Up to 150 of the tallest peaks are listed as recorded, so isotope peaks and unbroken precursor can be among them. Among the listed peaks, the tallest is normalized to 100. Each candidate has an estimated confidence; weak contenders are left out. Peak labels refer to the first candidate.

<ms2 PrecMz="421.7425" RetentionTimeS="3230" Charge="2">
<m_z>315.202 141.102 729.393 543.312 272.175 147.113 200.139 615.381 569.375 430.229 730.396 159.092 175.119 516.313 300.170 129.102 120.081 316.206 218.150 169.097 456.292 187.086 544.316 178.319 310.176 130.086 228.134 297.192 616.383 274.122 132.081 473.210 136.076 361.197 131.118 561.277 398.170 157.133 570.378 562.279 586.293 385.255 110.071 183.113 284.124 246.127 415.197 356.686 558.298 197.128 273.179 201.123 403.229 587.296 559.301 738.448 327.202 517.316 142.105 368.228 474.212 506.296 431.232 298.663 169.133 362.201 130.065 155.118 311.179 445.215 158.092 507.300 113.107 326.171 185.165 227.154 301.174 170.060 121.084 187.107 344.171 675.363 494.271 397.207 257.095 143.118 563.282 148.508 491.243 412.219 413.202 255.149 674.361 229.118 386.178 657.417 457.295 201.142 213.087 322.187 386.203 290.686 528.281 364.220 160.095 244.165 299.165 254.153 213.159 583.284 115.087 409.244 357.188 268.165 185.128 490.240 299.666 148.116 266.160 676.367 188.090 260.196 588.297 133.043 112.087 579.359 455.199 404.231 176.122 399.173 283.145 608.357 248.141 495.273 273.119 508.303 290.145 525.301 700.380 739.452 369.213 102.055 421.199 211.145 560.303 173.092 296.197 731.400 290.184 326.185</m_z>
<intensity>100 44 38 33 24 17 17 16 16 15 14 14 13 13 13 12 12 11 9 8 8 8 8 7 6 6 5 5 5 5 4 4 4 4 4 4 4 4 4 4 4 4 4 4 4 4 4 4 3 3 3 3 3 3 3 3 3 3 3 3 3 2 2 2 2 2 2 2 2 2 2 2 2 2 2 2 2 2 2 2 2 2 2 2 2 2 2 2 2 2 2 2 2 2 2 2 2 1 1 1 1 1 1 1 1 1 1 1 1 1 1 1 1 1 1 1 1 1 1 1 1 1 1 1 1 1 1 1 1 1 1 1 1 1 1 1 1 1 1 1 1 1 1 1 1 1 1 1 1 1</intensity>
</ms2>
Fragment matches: 147.113 = y1 +K, 218.150 = y2 +A, 315.202 = y3 +P, 430.229 = y4 +D, 543.312 = y5 +L, 729.393 = y6 +W, 300.170 = b2 +IW, 528.281 = b4 +LD, 129.102 = y1-H2O, 130.086 = y1-NH3, 200.139 = y2-H2O, 201.123 = y2-NH3, 297.192 = y3-H2O, 412.219 = y4-H2O, 413.202 = y4-NH3, 525.301 = y5-H2O, 356.686 = y6-NH3++, 272.175 = a2, 385.255 = a3, 141.102 = internal-PA-CO, 169.097 = internal-PA, 213.087 = internal-DP, 229.118 = internal-LD, 284.124 = internal-DPA, 326.171 = internal-LDP, 397.207 = internal-LDPA, 415.197 = internal-WLD, 159.092 = imm(W), 142.105 = internal-PA-CO isotope, 148.116 = y1 isotope, 160.095 = imm(W) isotope, 201.142 = y2-H2O isotope, 273.179 = a2 isotope, 301.174 = b2 isotope, 316.206 = y3 isotope, 357.188 = y6-NH3++ isotope, 431.232 = y4 isotope, 544.316 = y5 isotope, 730.396 = y6 isotope, 731.400 = y6 2nd isotope
Leading candidate: IWLDPAK, very high
PTMs: none
Formula: C41H63N9O10
Mass error: +0.8 ppm
Intensity explained: 59%
Bond coverage: 6 of 6
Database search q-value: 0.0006
Precursor neutral mass: 841.470 Da
Residues whose order the peaks leave open: none

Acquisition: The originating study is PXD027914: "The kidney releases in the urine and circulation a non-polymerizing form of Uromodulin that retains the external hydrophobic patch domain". Recorded for this sample: organism: Homo sapiens; method: Orbitrap Fusion Lumos, trypsin digest, EThcD. The protein sample was treated with trypsin for digestion. Fragmented by HCD.